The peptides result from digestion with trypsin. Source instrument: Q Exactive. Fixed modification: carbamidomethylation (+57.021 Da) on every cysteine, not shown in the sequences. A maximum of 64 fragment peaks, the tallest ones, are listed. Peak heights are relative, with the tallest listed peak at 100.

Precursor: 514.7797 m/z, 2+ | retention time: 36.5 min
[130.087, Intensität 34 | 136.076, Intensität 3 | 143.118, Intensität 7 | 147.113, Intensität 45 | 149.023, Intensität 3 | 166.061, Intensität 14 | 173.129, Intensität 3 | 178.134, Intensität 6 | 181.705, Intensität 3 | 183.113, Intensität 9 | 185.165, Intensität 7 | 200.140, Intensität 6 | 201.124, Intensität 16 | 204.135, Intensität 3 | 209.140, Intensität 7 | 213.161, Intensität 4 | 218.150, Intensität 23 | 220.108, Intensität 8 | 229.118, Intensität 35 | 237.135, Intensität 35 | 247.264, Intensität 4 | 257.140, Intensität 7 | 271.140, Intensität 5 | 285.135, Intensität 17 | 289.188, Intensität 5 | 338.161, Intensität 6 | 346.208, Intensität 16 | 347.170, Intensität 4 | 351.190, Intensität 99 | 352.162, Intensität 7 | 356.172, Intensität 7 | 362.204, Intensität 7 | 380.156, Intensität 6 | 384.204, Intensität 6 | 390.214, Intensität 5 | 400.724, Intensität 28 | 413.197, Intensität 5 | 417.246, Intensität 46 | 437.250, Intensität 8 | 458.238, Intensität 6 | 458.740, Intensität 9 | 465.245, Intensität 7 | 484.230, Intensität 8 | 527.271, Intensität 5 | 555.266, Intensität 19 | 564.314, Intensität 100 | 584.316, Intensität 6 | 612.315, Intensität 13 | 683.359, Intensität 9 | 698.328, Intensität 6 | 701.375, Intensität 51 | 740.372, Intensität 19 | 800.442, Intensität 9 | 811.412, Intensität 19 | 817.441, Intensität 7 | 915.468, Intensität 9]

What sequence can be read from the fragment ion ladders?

From precursor m/z 514.7797 and charge 2+, the neutral mass comes to 1027.545 Da.

Start at 19.018 (water plus a proton) and follow the y series from the C-terminus:
y1 147.113: +128.095 = K
y2 218.150: +71.037 = A
y3 289.188: +71.038 = A
y4 346.208: +57.020 = G
y5 417.246: +71.038 = A
y6 564.314: +147.068 = F
y7 701.375: +137.061 = H
y8 800.442: +99.067 = V
y9 915.468: +115.026 = D
End of the y ladder to MH+: 113.08 = L/I

From the N-terminus, the b series, with one proton (1.007) as its origin:
b2 229.118: +228.111 = a mass that would fit D + L/I, or E + V, or M + P
b4 465.245: +236.127 = a mass that would fit H + V
b5 612.315: +147.070 = F
b? 740.372: +128.057 = a mass that would fit Q, or A + G
b? 811.412: +71.040 = A
Step from the final b ion to the whole peptide (MH+ - H2O): 199.13 = a mass that would fit A + K

The peptide that matches is LDVHFAGAAK, with a calculated mass of 1027.545 Da. Telling L from I takes more than these masses.

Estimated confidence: 0.99
Matched peaks: y(1) at 147.113, y(2) at 218.150, y(3) at 289.188, y(4) at 346.208, y(5) at 417.246, y(6) at 564.314, y(7) at 701.375, y(7)²⁺ at 351.190, y(8) at 800.442, y(8)²⁺ at 400.724, y(9) at 915.468, y(9)²⁺ at 458.238, b(2) at 229.118, b(4) at 465.245, b(5) at 612.315, b(7) at 740.372, b(8) at 811.412, y(1)-NH3 at 130.087, y(2)-H2O at 200.140, a(2) at 201.124, a(4) at 437.250, a(5) at 584.316, internal VH-CO at 209.140, internal VH at 237.135, internal HF-CO at 257.140, internal AGAA at 271.140, internal HF at 285.135, internal FAGA at 347.170, internal DVH at 352.162, internal HFA at 356.172, internal VHF at 384.204, internal HFAG at 413.197